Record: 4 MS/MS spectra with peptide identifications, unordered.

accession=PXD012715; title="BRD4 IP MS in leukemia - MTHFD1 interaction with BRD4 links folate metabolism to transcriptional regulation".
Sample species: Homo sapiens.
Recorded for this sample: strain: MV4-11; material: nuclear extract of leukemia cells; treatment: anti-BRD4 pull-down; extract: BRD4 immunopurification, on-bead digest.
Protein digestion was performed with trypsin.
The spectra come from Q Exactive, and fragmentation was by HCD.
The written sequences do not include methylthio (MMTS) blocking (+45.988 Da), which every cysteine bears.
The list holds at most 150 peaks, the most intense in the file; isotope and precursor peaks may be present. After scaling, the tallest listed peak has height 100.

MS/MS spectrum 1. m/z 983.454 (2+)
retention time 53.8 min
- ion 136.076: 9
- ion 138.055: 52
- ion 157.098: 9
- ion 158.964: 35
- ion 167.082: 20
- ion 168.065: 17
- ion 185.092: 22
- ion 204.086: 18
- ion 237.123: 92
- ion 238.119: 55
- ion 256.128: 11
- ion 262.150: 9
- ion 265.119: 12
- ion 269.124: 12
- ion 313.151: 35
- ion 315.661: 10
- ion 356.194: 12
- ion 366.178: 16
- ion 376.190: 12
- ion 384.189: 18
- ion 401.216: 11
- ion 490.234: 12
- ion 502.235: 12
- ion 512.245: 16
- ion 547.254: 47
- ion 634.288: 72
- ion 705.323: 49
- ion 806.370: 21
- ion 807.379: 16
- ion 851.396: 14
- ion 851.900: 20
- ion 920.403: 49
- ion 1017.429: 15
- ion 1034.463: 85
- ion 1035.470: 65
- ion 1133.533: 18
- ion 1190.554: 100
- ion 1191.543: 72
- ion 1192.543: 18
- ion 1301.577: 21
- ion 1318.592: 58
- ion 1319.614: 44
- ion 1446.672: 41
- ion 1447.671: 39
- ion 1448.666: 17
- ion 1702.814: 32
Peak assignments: 262.15 y2, 376.19 y3, 490.23 y4, 547.25 y5, 634.29 y6, 705.32 y7, 806.37 y8, 920.40 y9, 1034.46 y10, 1133.53 y11, 1190.55 y12, 1318.59 y13, 1446.67 y15, 851.40 y18(2+), 265.12 b2, 1017.43 y10-NH3, 1301.58 y13-NH3, 502.24 b5-H2O, 237.12 a2, 157.10 GV internal, 167.08 PS-H2O internal, 185.09 PS internal, 238.12 PSA-H2O internal, 256.13 PSA internal, 313.15 PSAG internal, 356.19 AQGV internal, 384.19 PSAGA internal, 512.25 PSAGAQ internal, 136.08 imm. Y, 807.38 y8 isotope, 851.90 y18(2+) isotope, 1035.47 y10 isotope, 1447.67 y15 isotope, 1448.67 y15 2nd isotope
Suggested sequence: TYPSAGAQGVNNTASGNNSR
Estimated probability: 99%
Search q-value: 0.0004
Source protein: ATP-dependent RNA helicase DDX42 (DDX42, Q86XP3)
Observed mass: 1964.893 Da
Order not shown by the fragments: T1-Y2, P3-A5, G6-A7, S19-R20

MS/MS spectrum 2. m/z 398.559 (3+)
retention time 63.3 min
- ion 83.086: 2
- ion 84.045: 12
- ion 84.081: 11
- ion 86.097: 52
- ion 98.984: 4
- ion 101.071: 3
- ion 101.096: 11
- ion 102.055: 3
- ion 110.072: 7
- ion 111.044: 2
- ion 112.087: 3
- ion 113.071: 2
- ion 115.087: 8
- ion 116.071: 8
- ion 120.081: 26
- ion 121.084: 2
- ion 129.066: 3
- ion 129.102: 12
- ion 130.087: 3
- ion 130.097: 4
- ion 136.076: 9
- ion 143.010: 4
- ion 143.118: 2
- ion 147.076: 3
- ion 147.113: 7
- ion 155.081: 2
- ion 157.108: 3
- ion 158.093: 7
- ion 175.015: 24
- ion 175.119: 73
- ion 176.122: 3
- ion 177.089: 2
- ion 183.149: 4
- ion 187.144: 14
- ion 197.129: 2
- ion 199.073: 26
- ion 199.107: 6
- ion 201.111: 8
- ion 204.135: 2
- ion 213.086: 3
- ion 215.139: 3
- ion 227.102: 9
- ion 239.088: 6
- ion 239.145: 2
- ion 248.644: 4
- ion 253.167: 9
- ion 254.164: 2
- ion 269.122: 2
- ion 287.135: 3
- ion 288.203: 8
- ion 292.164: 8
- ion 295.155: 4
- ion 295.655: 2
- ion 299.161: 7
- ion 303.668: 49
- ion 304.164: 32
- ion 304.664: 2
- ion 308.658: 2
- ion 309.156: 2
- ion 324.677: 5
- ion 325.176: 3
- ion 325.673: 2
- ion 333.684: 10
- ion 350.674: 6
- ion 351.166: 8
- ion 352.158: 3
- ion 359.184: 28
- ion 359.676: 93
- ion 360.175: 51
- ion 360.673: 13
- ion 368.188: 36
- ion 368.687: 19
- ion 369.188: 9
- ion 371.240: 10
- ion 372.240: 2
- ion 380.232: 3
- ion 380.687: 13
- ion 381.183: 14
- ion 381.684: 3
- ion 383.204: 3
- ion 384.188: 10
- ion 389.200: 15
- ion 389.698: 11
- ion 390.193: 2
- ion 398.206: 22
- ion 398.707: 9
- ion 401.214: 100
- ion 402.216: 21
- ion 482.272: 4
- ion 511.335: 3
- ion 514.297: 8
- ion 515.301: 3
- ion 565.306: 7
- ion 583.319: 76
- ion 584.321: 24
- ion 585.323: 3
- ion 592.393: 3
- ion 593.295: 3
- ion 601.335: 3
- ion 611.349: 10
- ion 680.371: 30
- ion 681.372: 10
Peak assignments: 175.12 y1, 304.16 y2, 401.21 y3, 201.11 y3(2+), 514.30 y4, 611.35 y5, 215.14 b2, 371.24 b3, 583.32 b5, 292.16 b5(2+), 680.37 b6, 157.11 y1-H2O, 158.09 y1-NH3, 287.14 y2-NH3, 383.20 y3-H2O, 384.19 y3-NH3, 248.64 y4-H2O(2+), 197.13 b2-H2O, 565.31 b5-H2O, 187.14 a2, 199.11 PE-CO internal, 213.09 PD internal, 227.10 PE internal, 369.19 RPD internal, 482.27 LRPD internal, 84.05 imm. E-H2O, 86.10 imm. L/I, 102.06 imm. E, 112.09 imm. R-NH3, 176.12 y1 isotope, 372.24 b3 isotope, 402.22 y3 isotope, 515.30 y4 isotope, 584.32 b5 isotope, 585.32 b5 2nd isotope, 681.37 b6 isotope
Suggested sequence: TLRPDPLPER
Estimated probability: 99%
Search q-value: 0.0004
Source protein: YLP motif-containing protein 1 (YLPM1, P49750)
Observed mass: 1192.655 Da
Order not shown by the fragments: T1-L2, P4-D5

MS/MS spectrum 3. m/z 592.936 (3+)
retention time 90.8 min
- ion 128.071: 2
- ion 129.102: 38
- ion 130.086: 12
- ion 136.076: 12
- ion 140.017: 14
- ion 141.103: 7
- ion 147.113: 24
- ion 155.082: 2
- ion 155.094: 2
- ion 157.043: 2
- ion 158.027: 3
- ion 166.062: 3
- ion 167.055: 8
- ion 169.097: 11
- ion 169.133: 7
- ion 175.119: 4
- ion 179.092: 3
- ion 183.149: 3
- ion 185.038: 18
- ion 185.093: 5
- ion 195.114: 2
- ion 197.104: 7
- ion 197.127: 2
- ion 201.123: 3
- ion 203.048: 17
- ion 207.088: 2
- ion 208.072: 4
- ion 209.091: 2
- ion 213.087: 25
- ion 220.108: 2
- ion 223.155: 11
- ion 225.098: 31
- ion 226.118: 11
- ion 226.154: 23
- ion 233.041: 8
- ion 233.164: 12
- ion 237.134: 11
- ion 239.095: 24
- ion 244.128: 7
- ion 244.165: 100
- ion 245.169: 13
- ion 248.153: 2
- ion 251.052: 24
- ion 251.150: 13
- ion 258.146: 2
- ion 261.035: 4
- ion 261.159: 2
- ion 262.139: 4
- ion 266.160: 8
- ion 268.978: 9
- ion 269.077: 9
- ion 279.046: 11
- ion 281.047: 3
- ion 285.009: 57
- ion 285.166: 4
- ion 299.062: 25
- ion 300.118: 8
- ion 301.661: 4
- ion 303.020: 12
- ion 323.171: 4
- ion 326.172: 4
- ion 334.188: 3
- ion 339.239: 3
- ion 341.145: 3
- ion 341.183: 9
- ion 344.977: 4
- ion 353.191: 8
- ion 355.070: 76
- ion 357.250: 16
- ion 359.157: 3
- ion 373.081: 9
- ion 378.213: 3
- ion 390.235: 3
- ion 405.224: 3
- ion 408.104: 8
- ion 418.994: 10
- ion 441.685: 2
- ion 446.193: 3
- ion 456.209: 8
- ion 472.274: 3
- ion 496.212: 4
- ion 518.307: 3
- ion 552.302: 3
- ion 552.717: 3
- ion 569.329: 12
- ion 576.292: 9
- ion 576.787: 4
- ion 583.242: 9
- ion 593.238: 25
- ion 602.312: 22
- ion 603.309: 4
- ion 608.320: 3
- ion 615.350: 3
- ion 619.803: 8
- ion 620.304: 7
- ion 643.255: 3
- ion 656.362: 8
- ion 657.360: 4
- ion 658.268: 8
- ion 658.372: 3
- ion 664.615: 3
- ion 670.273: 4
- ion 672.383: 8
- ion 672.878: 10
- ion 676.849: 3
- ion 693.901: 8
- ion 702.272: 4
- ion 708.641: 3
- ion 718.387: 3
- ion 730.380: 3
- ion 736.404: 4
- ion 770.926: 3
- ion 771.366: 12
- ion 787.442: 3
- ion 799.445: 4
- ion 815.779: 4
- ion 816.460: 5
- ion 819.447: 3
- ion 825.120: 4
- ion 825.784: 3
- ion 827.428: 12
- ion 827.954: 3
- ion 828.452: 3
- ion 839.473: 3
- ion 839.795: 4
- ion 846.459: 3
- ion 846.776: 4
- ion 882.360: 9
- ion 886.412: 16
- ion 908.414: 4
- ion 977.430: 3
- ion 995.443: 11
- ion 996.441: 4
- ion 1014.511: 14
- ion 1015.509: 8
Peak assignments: 147.11 y1, 244.17 y2, 357.25 y3, 472.27 y4, 569.33 y5, 285.17 y5(2+), 656.36 y6, 886.41 y8, 1014.51 y9, 576.29 y10(2+), 619.80 y11(2+), 279.05 b2, 446.19 b7(2+), 129.10 y1-H2O, 130.09 y1-NH3, 226.15 y2-H2O, 339.24 y3-H2O, 552.30 y5-NH3, 261.04 b2-H2O, 408.10 b3-H2O, 702.27 b12-NH3(2+), 251.05 a2, 300.12 DSP internal, 326.17 PDL internal, 353.19 SHK internal, 359.16 KDD internal, 496.21 HKDD internal, 245.17 y2 isotope, 620.30 y11(2+) isotope, 657.36 y6 isotope, 1015.51 y9 isotope
Suggested sequence: ECFLSHKDDSPDLPK
Estimated probability: 99%
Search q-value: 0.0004
Source protein: Albumin (ALB, P02769)
Observed mass: 1775.786 Da
Order not shown by the fragments: E1-C2, F3-L4

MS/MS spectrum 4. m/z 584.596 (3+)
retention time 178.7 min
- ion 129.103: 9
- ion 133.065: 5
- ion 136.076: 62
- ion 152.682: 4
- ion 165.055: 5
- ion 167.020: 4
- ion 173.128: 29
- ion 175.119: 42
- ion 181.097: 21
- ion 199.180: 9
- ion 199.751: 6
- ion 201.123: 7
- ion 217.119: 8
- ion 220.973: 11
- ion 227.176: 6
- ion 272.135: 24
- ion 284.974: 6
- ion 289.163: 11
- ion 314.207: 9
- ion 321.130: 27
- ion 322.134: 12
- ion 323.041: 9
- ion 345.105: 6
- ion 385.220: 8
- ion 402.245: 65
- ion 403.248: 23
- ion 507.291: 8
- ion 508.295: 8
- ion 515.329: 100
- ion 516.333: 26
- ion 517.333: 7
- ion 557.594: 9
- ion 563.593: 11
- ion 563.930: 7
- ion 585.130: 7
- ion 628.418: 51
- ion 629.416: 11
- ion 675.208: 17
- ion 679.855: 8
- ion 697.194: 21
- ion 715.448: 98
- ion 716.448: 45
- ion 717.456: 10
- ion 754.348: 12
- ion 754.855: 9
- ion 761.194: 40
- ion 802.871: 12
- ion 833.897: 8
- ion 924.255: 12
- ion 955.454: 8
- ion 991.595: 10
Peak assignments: 175.12 y1, 289.16 y2, 402.25 y3, 515.33 y4, 628.42 y5, 715.45 y6, 991.60 y8, 679.86 y11(2+), 754.35 y12(2+), 802.87 y13(2+), 761.19 b6, 924.26 b7, 272.14 y2-NH3, 385.22 y3-NH3, 181.10 b2-CH4SO, 697.19 b6-CH4SO, 173.13 LS-CO internal, 199.18 LI-CO internal, 201.12 LS internal, 227.18 LI internal, 314.21 LSL internal, 136.08 imm. Y, 403.25 y3 isotope, 516.33 y4 isotope, 517.33 y4 2nd isotope, 629.42 y5 isotope, 716.45 y6 isotope, 717.46 y6 2nd isotope, 754.86 y12(2+) isotope
Suggested sequence: M[Oxidation]PCTEDYLSLILNR, carrying a sodium ion in place of a proton (+21.982 Da) at an undetermined site
Estimated probability: 90%
Source protein: Albumin (ALB, P02769)
Observed mass: 1750.766 Da